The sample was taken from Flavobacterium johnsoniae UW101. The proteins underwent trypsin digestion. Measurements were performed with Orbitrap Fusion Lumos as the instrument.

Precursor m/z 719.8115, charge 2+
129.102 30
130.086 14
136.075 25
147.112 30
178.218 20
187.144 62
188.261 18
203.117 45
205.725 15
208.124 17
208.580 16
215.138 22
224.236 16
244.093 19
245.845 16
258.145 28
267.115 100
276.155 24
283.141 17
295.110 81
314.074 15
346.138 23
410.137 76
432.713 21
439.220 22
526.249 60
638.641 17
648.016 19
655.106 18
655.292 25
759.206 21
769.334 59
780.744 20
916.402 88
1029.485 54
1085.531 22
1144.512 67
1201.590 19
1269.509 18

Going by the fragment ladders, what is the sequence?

The precursor sits at m/z 719.8115 with charge 2+, so the neutral mass is 1437.608 Da.

Reading from the C-terminal end, the y series starts at water plus a proton (19.018):
y1 147.112: +128.094 = K
y2 276.155: +129.043 = E
y3 439.220: +163.065 = Y
y4 526.249: +87.029 = S
y5 655.292: +129.043 = E
y6 769.334: +114.042 = N
y7 916.402: +147.068 = F
y8 1029.485: +113.083 = L/I
y9 1144.512: +115.027 = D
The whole peptide (MH+) lies 294.10 above the last y ion, matching a mass that would fit F + M(+15.99), or M + Y

b series, N-terminal residue first, counted from a proton (1.007):
b2 295.110: +294.103 = a mass that would fit F + M(+15.99), or M + Y
b3 410.137: +115.027 = D

Together the steps give [294.103]DLFNESYEK, with each open stretch written as its mass. Read L as L or I.

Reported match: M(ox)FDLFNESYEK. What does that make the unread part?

294.103 Da is M(ox)F, whose residues add up to 294.104.
Whole peptide: calculated 1437.612 Da, measured 1437.608.

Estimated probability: 99%
Annotated peaks:
y1-H2O 129.10
y1-NH3 130.09
Y immonium 136.08
y1 147.11
NE internal 244.09
y2-H2O 258.15
a2 267.12
y2 276.16
b2 295.11
b3-CH4SO 346.14
b3 410.14
y3 439.22
y4 526.25
y5 655.29
y6 769.33
y7 916.40
y8 1029.49
y9 1144.51